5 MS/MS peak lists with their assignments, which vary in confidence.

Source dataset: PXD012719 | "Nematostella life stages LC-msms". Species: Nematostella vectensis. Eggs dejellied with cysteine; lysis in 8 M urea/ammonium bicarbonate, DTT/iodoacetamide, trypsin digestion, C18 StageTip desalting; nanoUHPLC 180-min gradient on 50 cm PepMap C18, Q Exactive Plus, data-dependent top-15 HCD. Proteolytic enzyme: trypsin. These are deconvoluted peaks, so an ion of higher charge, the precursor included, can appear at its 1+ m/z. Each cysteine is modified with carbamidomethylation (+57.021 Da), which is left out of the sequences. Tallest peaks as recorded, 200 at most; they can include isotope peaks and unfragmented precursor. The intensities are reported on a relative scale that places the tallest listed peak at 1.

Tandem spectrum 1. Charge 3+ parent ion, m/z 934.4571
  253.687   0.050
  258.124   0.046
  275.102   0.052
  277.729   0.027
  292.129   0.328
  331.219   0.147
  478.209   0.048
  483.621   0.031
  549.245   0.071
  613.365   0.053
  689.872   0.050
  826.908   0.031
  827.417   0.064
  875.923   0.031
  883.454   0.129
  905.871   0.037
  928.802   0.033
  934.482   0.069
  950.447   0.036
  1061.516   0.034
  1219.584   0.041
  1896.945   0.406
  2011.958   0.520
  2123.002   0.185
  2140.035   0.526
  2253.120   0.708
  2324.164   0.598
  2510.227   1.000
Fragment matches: [(331.219, "y2 +RR"), (689.872, "y11^2"), (826.908, "y13^2 +NC"), (883.454, "y14^2 +I"), (1896.945, "y15 +M"), (2011.958, "y16 +D"), (2140.035, "y17 +Q"), (2253.120, "y18 +L"), (2324.164, "y19 +A"), (2510.227, "y20 +W"), (292.129, "b2 +YQ"), (478.209, "b3 +W"), (549.245, "b4 +A"), (2123.002, "y17-NH3"), (1061.516, "y17-H2O^2"), (275.102, "b2-NH3"), (258.124, "int(WA)")]
Candidates:
- YQWALQDMINCPGFLEYLLDRR (90%)
Modified residues: only the fixed ones
Molecular formula: C127H189N33O35S2
Precursor error: +1.0 ppm
Protein's organism: Nematostella vectensis

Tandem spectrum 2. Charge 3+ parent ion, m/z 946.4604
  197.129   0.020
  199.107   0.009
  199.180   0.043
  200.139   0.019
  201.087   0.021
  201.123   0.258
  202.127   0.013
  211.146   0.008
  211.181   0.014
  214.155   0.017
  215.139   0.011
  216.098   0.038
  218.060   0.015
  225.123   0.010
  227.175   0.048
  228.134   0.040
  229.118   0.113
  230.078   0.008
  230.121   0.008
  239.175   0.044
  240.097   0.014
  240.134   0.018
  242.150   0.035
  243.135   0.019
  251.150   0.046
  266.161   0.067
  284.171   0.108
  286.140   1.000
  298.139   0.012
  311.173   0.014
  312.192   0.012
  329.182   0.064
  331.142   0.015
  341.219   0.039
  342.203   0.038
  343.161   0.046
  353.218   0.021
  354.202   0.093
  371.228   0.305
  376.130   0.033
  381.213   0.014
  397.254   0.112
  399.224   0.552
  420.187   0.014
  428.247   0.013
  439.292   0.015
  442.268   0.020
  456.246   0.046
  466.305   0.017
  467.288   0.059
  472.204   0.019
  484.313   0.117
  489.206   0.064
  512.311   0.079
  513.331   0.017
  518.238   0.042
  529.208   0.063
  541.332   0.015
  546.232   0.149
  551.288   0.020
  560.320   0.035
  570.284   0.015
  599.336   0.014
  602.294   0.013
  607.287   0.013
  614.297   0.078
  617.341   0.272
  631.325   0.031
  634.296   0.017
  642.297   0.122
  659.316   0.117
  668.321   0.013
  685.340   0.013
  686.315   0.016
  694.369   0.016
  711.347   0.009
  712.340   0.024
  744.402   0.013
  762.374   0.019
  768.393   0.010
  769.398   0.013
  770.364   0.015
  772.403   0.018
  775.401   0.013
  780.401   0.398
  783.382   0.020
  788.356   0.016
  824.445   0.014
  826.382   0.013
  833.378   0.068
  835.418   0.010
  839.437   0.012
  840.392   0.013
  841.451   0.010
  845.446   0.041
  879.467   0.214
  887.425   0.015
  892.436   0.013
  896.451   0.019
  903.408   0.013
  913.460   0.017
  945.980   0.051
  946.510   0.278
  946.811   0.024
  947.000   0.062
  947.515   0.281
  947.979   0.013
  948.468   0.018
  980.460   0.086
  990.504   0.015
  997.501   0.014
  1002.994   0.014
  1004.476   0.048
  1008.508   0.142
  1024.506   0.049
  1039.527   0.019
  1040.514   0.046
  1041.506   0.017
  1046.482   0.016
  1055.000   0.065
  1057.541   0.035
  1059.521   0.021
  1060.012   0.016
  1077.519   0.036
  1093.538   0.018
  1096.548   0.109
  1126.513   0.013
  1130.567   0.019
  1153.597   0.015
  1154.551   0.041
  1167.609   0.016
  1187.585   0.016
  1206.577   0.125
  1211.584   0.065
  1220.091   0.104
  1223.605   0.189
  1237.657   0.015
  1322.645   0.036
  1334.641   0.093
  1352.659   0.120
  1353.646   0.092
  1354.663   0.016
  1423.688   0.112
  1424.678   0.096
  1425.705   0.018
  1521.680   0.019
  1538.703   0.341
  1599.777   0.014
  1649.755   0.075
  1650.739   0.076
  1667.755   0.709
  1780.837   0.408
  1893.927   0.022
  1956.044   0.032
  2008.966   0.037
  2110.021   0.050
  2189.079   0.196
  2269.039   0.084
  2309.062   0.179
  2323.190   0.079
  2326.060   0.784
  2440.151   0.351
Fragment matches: [(284.171, "y2 +HK"), (397.254, "y3 +L"), (560.320, "y4 +Y"), (617.341, "y5 +G"), (780.401, "y6 +Y"), (879.467, "y7 +V"), (1008.508, "y8 +E"), (1223.605, "y10 +QS"), (1352.659, "y11 +E"), (1423.688, "y12 +A"), (712.340, "y12^2"), (1538.703, "y13 +D"), (1667.755, "y14 +E"), (1780.837, "y15 +I"), (1893.927, "y16 +L"), (1004.476, "y17^2 +N"), (1055.000, "y18^2 +T"), (2269.039, "y19 +C"), (2326.060, "y20 +G"), (1220.091, "y21^2 +L"), (286.140, "b3 +GID"), (399.224, "b4 +I"), (512.311, "b5 +L"), (1057.541, "b10"), (266.161, "y2-H2O"), (990.504, "y8-H2O"), (1077.519, "y9-H2O"), (1206.577, "y10-NH3"), (1334.641, "y11-H2O"), (668.321, "y11-NH3^2"), (1521.680, "y13-NH3"), (1649.755, "y14-H2O"), (1046.482, "y18-NH3^2"), (1126.513, "y19-NH3^2"), (2309.062, "y20-NH3"), (1154.551, "y20-H2O^2"), (1211.584, "y21-NH3^2"), (381.213, "b4-H2O"), (711.347, "b7-H2O"), (1039.527, "b10-H2O"), (1040.514, "b10-NH3"), (1153.597, "b11-NH3"), (371.228, "a4"), (484.313, "a5"), (199.180, "int(IL-CO)"), (200.139, "int(NL-CO)"), (201.087, "int(AE)"), (201.123, "int(ID-CO)"), (215.139, "int(IE-CO)"), (216.098, "int(TN)"), (218.060, "int(GC)"), (225.123, "int(IE-H2O)"), (227.175, "int(IL)"), (228.134, "int(NL)"), (229.118, "int(ID)"), (243.135, "int(IE)"), (251.150, "int(LH)"), (311.173, "int(TNL-H2O)"), (329.182, "int(TNL)"), (331.142, "int(LGC)"), (341.219, "int(NLI)"), (342.203, "int(IDI)"), (376.130, "int(CTN)"), (442.268, "int(TNLI)"), (202.127, "int(ID-CO) 13C"), (230.121, "int(ID) 13C")]
Candidates:
- GIDILGCTNLIEDAEQSEVYGYLHK (99%)
Modified residues: only the fixed ones
Molecular formula: C124H193N31O43S
Precursor error: +0.2 ppm
Protein's organism: Nematostella vectensis

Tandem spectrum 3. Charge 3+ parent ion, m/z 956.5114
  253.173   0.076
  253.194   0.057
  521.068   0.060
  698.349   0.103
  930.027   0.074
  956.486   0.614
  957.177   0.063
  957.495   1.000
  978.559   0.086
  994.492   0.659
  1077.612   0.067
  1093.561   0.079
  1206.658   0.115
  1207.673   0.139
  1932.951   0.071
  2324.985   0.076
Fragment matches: [(698.349, "y6"), (994.492, "y9 +PAQ"), (1093.561, "y10 +V"), (978.559, "b9"), (1077.612, "b10 +V"), (1206.658, "b11 +E")]
Candidates:
- KPLPDQVSIVEPKDEVVPAQPTSEHK (60%)
- anything else (40%)

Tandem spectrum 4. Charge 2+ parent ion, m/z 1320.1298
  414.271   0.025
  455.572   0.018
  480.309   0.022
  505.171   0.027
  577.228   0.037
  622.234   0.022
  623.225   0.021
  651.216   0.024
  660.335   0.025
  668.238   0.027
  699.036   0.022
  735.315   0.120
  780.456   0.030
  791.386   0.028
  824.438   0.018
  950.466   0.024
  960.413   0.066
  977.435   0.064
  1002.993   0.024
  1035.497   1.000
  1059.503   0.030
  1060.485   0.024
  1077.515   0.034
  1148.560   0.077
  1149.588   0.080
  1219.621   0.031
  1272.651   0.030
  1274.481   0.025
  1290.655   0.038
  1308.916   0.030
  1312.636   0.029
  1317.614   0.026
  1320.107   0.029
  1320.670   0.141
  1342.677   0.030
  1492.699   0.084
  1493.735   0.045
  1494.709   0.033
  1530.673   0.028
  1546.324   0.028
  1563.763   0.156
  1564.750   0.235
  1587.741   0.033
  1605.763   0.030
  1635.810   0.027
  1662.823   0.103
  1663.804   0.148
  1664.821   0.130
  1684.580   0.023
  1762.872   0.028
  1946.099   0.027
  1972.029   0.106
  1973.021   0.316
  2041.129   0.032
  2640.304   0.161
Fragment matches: [(414.271, "y4"), (660.335, "y6 +MD"), (791.386, "y7 +M"), (1035.497, "y9 +PF"), (1219.621, "y11 +AI"), (1290.655, "y12 +A"), (1492.699, "y14 +SD"), (1563.763, "y15 +A"), (1662.823, "y16 +V"), (1972.029, "y19 +PLV"), (505.171, "b4"), (668.238, "b5 +Y"), (977.435, "b8 +PLV"), (1272.651, "y12-H2O"), (651.216, "b5-NH3"), (960.413, "b8-NH3"), (1587.741, "b15-NH3"), (622.234, "int(PFMMD)")]
Candidates:
- TENCYPLVVASDAAIPFMMDIPGK (90%)
Modified residues: only the fixed ones
Molecular formula: C117H183N27O36S3
Precursor error: -1.2 ppm
Protein's organism: Nematostella vectensis

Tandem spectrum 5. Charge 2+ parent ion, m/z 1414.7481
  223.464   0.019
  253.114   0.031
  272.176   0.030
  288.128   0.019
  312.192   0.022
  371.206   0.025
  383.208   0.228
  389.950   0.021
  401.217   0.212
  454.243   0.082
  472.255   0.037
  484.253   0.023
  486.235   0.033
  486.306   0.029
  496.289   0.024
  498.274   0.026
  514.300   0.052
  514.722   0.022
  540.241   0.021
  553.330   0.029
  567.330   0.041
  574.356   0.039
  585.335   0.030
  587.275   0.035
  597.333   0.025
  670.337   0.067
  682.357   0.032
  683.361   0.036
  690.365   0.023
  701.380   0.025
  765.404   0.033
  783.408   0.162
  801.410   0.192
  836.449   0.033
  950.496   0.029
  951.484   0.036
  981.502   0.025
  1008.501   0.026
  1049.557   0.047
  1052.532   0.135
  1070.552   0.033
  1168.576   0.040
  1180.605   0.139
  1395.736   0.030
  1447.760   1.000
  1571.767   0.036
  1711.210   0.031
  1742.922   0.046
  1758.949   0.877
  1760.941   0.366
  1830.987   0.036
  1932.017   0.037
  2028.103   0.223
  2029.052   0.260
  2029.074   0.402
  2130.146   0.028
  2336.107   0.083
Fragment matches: [(574.356, "y5"), (836.449, "y7 +FD"), (950.496, "y8 +N"), (1049.557, "y9 +V"), (1180.605, "y10 +M"), (1447.760, "y13 +PAV"), (1758.949, "y16 +PTI"), (2028.103, "y19 +PTA"), (401.217, "b3 +LTW"), (514.300, "b4 +L"), (585.335, "b5 +A"), (801.410, "b7 +DT"), (1070.552, "b10 +PTA"), (383.208, "b3-H2O"), (496.289, "b4-H2O"), (567.330, "b5-H2O"), (682.357, "b6-H2O"), (783.408, "b7-H2O"), (981.502, "b9-H2O"), (1052.532, "b10-H2O"), (486.306, "a4"), (312.192, "int(PTI)"), (371.206, "int(WLA)"), (472.255, "int(TWLA)"), (486.235, "int(WLAD)"), (498.274, "int(PAVMV)")]
Candidates:
- LTWLADTPTAPTIPAVMVNFDNLISK (90%)
Modified residues: none
Molecular formula: C130H206N30O38S
Precursor error: -0.5 ppm
Protein's organism: Nematostella vectensis